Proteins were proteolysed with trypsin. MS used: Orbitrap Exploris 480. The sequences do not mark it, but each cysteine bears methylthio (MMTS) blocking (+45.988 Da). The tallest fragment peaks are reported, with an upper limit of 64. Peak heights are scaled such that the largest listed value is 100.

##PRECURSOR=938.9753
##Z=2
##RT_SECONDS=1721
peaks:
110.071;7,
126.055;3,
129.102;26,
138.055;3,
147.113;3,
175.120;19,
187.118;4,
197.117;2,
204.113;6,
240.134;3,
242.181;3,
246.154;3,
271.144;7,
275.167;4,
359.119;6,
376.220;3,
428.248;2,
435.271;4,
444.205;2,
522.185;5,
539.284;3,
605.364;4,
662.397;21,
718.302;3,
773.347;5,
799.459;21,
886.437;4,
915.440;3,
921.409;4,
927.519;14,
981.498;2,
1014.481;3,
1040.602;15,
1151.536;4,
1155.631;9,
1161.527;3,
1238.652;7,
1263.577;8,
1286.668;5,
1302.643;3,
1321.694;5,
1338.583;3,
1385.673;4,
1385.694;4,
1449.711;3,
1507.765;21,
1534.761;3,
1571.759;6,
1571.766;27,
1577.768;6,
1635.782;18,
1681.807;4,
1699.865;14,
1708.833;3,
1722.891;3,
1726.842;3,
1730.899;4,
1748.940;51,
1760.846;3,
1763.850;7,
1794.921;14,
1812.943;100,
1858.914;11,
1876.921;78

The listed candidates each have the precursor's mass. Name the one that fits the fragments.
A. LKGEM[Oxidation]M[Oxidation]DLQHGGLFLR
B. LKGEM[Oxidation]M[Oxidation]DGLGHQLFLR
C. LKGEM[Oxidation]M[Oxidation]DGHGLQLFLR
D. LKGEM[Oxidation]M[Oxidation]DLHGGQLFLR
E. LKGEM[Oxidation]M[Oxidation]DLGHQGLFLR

A.

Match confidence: 99%
What each peak is: {"110.071": "immonium H", "175.120": "y1", "428.248": "b4", "435.271": "y3", "662.397": "y6", "773.347": "b7-CH4SO", "799.459": "y7", "886.437": "b8-CH4SO", "927.519": "y8", "1040.602": "y9", "1155.631": "y10", "1302.643": "y11", "1385.694": "y12-CH4SO", "1449.711": "y12", "1571.759": "b14-H2O", "1571.766": "y14-CH4SO", "1635.782": "y14", "1699.865": "y15-CH4SO", "1763.850": "y15"}